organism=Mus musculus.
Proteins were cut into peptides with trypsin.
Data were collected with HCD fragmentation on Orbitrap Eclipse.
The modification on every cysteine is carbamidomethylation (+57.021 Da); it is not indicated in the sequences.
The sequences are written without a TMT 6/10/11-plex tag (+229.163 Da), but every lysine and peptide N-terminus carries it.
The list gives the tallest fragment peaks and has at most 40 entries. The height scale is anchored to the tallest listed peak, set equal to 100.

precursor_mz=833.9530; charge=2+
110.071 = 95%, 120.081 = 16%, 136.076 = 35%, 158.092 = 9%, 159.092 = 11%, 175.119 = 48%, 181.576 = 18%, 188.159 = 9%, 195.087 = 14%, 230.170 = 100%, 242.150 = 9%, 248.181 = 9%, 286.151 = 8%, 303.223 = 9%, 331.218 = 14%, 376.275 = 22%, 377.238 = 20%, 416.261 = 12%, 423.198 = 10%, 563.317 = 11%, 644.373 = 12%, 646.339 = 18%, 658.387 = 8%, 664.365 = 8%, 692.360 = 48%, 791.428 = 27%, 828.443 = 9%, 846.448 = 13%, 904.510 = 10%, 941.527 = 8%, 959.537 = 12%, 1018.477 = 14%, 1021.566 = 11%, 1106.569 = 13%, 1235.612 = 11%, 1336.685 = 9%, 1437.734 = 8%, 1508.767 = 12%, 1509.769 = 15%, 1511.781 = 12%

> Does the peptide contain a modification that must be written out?
No, none to report.

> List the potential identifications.
1) TWELSLYELQR (99%)

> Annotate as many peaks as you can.
136.076 imm. Y, 158.092 y1-NH3, 159.092 imm. W, 175.119 y1, 230.170 tag ion, 286.151 y2-NH3, 303.223 a1, 331.218 b1, 416.261 y3, 646.339 b3, 828.443 b5-H2O, 846.448 b5, 941.527 b6-H2O, 959.537 b6, 1021.566 y8, 1336.685 y10

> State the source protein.
E3 ubiquitin-protein ligase RING2 (Rnf2, Q9CQJ4), residues 16 to 26.

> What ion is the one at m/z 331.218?
The peak at m/z 331.218 belongs to b1, i.e. the first residue (T), charge 1+.

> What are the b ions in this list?
b1, b3, b5 and b6.

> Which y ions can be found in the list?
y1, y3, y8 and y10.